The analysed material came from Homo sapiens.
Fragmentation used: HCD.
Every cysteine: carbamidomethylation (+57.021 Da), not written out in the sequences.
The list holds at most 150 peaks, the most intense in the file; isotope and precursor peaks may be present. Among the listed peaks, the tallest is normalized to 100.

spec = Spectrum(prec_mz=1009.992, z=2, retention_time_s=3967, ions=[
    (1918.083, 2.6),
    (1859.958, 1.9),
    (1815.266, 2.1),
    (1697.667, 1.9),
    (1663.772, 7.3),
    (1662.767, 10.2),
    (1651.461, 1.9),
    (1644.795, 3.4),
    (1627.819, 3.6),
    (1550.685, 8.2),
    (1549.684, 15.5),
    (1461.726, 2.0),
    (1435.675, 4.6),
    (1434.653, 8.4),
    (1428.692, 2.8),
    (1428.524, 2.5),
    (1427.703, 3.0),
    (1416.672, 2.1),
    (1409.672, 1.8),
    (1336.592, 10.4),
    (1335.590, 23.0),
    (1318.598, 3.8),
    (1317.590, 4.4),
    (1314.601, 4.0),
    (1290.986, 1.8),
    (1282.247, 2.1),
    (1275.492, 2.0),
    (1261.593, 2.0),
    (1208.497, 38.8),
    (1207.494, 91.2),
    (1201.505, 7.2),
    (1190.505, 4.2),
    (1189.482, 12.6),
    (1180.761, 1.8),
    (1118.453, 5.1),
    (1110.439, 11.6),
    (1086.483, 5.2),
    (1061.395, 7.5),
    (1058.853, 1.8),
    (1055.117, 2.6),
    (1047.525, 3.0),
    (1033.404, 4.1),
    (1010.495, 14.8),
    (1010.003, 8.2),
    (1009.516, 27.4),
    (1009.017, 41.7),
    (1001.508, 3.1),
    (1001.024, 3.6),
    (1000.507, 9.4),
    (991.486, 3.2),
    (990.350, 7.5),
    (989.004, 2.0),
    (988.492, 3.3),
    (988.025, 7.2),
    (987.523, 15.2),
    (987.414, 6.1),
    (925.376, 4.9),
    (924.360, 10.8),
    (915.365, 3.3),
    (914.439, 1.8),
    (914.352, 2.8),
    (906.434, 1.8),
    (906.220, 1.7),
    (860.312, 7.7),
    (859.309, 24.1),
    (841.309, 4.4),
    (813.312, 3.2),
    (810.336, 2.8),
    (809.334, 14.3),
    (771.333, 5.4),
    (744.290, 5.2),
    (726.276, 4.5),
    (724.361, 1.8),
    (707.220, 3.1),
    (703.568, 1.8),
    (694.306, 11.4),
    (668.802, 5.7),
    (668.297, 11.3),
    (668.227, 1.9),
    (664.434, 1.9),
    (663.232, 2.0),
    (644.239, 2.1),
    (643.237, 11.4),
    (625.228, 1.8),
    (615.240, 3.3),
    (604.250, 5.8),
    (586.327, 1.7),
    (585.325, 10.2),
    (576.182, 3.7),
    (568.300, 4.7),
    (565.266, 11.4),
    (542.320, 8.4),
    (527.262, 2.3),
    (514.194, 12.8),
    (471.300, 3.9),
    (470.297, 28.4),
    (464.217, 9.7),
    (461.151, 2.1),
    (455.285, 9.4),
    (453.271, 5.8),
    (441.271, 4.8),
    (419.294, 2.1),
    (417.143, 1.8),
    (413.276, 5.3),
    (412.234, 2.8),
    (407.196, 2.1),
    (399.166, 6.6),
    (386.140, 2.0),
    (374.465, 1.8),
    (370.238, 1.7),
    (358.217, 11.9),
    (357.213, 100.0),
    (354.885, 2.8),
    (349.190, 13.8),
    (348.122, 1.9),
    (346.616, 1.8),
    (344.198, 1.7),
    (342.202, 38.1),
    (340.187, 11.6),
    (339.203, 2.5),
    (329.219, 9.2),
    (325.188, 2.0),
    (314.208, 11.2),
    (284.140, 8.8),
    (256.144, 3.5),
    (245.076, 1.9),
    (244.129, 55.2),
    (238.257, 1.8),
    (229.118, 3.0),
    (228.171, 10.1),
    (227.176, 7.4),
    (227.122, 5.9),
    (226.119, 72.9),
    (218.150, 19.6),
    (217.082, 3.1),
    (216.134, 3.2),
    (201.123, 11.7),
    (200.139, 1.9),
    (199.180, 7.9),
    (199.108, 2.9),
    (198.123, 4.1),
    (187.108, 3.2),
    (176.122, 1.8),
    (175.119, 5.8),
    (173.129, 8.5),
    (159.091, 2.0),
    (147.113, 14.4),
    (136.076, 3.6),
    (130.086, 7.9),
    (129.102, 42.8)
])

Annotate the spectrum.
| m/z | ion |
|---|---|
| 147.113 | y1 |
| 218.150 | y2 |
| 349.190 | y3 |
| 464.217 | y4 |
| 565.266 | y5 |
| 694.306 | y6 |
| 809.334 | y7 |
| 924.360 | y8 |
| 1110.439 | y9 |
| 1207.494 | y10 |
| 604.250 | y10(2+) |
| 1335.590 | y11 |
| 668.297 | y11(2+) |
| 1434.653 | y12 |
| 1549.684 | y13 |
| 1662.767 | y14 |
| 244.129 | b2 |
| 357.213 | b3 |
| 470.297 | b4 |
| 585.325 | b5 |
| 129.102 | y1-18 |
| 130.086 | y1-17 |
| 200.139 | y2-18 |
| 201.123 | y2-17 |
| 1189.482 | y10-18 |
| 1317.590 | y11-18 |
| 226.119 | b2-18 |
| 339.203 | b3-18 |
| 216.134 | a2 |
| 329.219 | a3 |
| 199.180 | internal-IL-28 |
| 217.082 | internal-TD |
| 227.176 | internal-IL |
| 228.171 | internal-VK |
| 229.118 | internal-LD |
| 245.076 | internal-DE |
| 256.144 | internal-PW-28 |
| 284.140 | internal-PW |
| 342.202 | internal-LLD |
| 348.122 | internal-TDM |
| 399.166 | internal-PWD |
| 412.234 | internal-KPW |
| 417.143 | internal-WDD |
| 441.271 | internal-LLDV |
| 455.285 | internal-ILLD |
| 461.151 | internal-DDET |
| 514.194 | internal-PWDD |
| 527.262 | internal-KPWD |
| 643.237 | internal-PWDDE |
| 159.091 | immonium W |
| 227.122 | b2-18 13C |
| 358.217 | b3 13C |
| 471.300 | b4 13C |
| 586.327 | b5 13C |
| 644.239 | internal-PWDDE 13C |
| 668.802 | y11(2+) 13C |
| 810.336 | y7 13C |
| 1208.497 | y10 13C |
| 1318.598 | y11-18 13C |
| 1336.592 | y11 13C |
| 1550.685 | y13 13C |
| 1663.772 | y14 13C |

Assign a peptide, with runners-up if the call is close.
- (+43.01)-SILLDVKPWDDETDMAK: near certain

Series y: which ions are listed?
y1, y2, y3, y4, y5, y6, y7, y8, y9, y10, y11, y12, y13 and y14.